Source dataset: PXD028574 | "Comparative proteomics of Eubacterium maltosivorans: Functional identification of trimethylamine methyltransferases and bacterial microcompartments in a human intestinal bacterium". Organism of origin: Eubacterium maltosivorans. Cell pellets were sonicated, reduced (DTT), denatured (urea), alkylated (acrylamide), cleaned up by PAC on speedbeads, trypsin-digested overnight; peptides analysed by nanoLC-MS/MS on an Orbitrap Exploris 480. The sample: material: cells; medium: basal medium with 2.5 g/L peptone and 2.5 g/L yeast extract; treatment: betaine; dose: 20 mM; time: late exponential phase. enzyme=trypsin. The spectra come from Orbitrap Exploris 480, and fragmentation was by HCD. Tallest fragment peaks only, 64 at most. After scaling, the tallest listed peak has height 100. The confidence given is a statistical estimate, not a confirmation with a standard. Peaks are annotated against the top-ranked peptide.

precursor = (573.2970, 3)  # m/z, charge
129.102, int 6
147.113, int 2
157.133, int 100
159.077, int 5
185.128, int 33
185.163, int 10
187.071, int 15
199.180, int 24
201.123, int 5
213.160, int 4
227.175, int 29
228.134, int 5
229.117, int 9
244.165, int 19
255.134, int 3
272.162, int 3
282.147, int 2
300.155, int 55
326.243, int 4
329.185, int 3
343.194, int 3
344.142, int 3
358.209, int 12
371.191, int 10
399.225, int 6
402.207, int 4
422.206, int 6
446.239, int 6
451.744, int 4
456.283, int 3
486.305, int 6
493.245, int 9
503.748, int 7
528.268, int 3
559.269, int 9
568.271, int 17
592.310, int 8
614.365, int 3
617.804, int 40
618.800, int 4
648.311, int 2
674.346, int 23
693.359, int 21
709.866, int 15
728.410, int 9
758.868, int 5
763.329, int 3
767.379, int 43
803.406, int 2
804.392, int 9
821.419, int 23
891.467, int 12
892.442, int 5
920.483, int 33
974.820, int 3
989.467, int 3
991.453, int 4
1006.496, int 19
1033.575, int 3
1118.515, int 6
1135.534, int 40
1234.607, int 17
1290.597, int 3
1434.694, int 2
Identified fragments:
147.113 → y1
244.165 → y2
358.209 → y3
486.305 → y4
614.365 → y5
728.410 → y6
891.467 → y7
446.239 → y7^2
1006.496 → y8
503.748 → y8^2
1135.534 → y9
568.271 → y9^2
1234.607 → y10
617.804 → y10^2
674.346 → y11^2
709.866 → y12^2
767.379 → y13^2
185.128 → b2
300.155 → b3
371.191 → b4
129.102 → y1-H2O
989.467 → y8-NH3
1118.515 → y9-NH3
559.269 → y9-H2O^2
758.868 → y13-NH3^2
282.147 → b3-H2O
157.133 → a2
272.162 → a3
343.194 → a4
159.077 → internal DA-CO
185.163 → internal LV-CO
187.071 → internal DA
201.123 → internal LD-CO
213.160 → internal LV
229.117 → internal LD
399.225 → internal DALV
Peptide call: ALDALVEDYNQKNPK (prob. 0.99)
PTMs: none
Error: +0.5 ppm
Explained intensity: 72%
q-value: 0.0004
Protein match: Glutamate decarboxylase (CPZ25_017700, A0A4P9CDW7)
Protein's organism: Eubacterium maltosivorans
Neutral mass: 1716.869 Da
Residues whose order the peaks leave open: A1-L2